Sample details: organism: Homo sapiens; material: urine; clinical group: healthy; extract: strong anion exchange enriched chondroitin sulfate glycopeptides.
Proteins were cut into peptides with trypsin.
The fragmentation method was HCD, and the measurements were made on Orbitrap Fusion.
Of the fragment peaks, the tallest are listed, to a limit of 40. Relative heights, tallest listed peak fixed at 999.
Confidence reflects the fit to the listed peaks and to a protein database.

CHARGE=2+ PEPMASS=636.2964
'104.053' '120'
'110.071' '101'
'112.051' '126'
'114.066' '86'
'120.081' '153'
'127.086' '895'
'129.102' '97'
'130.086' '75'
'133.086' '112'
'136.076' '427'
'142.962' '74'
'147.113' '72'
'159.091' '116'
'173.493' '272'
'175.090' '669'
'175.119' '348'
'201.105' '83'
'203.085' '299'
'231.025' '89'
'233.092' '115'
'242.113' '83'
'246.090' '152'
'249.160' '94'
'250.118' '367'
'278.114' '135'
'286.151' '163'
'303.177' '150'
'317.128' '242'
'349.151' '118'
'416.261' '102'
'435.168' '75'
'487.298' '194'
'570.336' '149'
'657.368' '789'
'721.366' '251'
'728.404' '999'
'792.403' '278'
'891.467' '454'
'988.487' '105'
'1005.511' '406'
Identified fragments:
175.12  y1
303.18  y2
416.26  y3
487.30  y4
721.37  y6
792.40  y7
203.09  b2
317.13  b3
286.15  y2-NH3
570.34  y5-CH4SO
657.37  y6-CH4SO
728.40  y7-CH4SO
891.47  y8-CH4SO
1005.51  y9-CH4SO
175.09  a2
349.15  NYA internal
104.05  M immonium
136.08  Y immonium
Peptide: AMNYASM[Oxidation]AIQR (99%)
Mods: oxidation on M7
Elemental formula: C52H86N16O17S2
Calculated mass: 1270.5798 Da
Matched intensity: 64%
Bond coverage: 8 of 10
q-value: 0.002